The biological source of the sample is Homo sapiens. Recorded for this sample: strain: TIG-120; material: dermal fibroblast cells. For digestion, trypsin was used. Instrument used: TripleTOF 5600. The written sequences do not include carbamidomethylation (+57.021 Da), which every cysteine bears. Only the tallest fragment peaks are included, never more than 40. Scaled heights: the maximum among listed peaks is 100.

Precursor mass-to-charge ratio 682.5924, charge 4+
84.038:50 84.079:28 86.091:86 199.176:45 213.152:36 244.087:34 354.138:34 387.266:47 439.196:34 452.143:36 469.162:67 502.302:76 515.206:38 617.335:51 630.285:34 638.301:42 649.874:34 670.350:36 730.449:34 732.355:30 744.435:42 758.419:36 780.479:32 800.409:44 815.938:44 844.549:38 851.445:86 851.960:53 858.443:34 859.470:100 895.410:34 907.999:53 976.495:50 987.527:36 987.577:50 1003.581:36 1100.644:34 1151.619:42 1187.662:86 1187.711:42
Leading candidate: (pyro)-QQNDELTTLADEAQSLKDEIDVLR
Reliability: 0.90
Modified residues: cyclisation to pyroglutamate on the N-terminus; Molecular formula: C114H187N31O46; Monoisotopic mass: 2726.3246 Da; Bond coverage: 12 of 23
What each peak is: b3 (354.138), y3 (387.266), b4-NH3 (452.143), b4 (469.162), y4 (502.302), y6 (744.435), y13++ (758.419), y14++ (815.938), y15++ (851.445), y7 (859.470), y16++ (907.999), y9 (1100.644), y10 (1187.662)